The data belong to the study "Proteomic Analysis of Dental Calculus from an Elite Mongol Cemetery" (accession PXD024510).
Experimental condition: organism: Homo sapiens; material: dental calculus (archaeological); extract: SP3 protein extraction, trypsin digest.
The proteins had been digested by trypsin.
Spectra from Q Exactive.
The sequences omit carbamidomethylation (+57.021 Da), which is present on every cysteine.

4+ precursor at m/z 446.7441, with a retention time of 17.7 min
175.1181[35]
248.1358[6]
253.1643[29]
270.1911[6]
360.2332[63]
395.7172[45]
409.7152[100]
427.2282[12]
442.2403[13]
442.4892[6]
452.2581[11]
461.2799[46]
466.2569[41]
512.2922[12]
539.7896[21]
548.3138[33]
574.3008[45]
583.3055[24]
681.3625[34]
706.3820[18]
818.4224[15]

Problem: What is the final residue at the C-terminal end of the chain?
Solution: The residue is arginine (R).

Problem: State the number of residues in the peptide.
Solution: Residues: 16.

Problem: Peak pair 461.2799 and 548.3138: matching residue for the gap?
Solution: The spacing comes out at 87.0339. That corresponds to serine (S), residue mass 87.0320.

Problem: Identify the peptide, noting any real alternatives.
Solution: IRPGQEHIFSASTGKR, 99%

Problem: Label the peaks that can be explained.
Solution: y1 175.1181 | y3 360.2332 | y4 461.2799 | y5 548.3138 | y7 706.3820 | y8++ 427.2282 | b2 270.1911 | b6 681.3625 | b7 818.4224 | b7++ 409.7152 | b8++ 466.2569 | b9++ 539.7896 | b10++ 583.3055 | b2-NH3 253.1643 | b10-H2O++ 574.3008 | p-H2O++++ 442.2403 | p-NH3++++ 442.4892

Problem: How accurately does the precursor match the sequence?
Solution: The calculated value is m/z 446.7445, and the resulting error is -0.9 ppm.